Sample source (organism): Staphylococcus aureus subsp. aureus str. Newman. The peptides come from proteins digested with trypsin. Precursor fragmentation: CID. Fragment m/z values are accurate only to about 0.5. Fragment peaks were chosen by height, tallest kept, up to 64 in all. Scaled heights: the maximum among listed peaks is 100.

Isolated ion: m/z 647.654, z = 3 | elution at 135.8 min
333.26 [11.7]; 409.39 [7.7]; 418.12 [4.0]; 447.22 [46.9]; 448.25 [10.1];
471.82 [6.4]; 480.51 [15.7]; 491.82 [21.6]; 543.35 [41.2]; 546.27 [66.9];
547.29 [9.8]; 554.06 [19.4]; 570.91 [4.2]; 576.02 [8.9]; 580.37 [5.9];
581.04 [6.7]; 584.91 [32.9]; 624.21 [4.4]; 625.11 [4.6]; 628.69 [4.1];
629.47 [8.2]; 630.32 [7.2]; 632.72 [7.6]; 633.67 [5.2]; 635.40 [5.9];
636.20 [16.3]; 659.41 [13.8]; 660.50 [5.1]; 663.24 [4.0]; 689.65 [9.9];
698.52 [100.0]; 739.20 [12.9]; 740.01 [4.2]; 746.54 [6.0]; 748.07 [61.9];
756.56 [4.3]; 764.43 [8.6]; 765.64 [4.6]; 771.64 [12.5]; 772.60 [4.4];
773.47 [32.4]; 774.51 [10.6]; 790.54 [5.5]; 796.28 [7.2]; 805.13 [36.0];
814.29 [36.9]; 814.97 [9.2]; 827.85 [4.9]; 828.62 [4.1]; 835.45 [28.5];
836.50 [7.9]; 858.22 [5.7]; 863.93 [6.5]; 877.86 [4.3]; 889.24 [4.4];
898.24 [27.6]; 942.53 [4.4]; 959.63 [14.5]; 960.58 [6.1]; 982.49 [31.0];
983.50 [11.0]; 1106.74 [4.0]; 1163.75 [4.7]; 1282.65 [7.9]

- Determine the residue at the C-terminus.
  The residue is lysine (K).

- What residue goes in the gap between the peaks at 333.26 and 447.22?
  Subtraction gives 113.96, which matches the residue mass of asparagine (N) (114.04).

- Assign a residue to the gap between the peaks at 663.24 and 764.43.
  The spacing comes out at 101.19. That corresponds to threonine (T), residue mass 101.05.

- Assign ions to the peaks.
  333.26,y2
447.22,y3
546.27,y4
659.41,y5
773.47,y6
959.63,y7
480.51,y7++
1106.74,y8
554.06,y8++
663.24,b5
764.43,b6
835.45,b7
982.49,b8
491.82,b8++
584.91,b9++
1282.65,b10
698.52,b11++
748.07,b12++
805.13,b13++
898.24,b14++
942.53,y7-NH3
576.02,b9-H2O++
689.65,b11-H2O++
448.25,y3 isotope
547.29,y4 isotope
660.50,y5 isotope
774.51,y6 isotope
836.50,b7 isotope
960.58,y7 isotope
983.50,b8 isotope

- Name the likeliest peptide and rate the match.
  {"RPDYMTAFWNIVNWK": "99%"}